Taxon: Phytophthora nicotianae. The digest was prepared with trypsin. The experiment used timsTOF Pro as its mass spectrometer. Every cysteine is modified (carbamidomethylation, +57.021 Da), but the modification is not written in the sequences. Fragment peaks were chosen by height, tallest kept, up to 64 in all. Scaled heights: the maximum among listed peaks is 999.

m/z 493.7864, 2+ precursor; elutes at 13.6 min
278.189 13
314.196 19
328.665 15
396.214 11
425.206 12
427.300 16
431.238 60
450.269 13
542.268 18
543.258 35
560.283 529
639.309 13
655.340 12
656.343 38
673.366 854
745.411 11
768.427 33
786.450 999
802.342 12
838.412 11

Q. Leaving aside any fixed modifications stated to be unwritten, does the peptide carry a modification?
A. No modification to report.

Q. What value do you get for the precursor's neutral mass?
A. Evaluating 2 × (m/z − 1.00728) gives 985.558 Da.

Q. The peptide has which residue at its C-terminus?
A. R, that is, arginine.

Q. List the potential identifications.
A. SIIIEQQR
ID confidence: very high, 99%

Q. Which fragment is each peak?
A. y6 786.45; y5 673.37; y4 560.28; y3 431.24; y5-NH3 656.34; y4-NH3 543.26; y4-H2O 542.27; y7++ 450.27

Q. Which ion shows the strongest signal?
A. At m/z 786.450 the ion is y6, which denotes the last 6 residues (IIEQQR), charge 1+.

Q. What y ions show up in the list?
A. y3, y4, y5, y6 and y7.

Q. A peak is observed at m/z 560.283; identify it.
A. Ion y4 is the peak at m/z 560.283: the last 4 residues (EQQR), charge 1+.

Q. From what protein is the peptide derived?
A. 1,3-beta-glucan synthase (L914_15783, W2MQK8), residues 2504 to 2511 (shared; other genes: 2).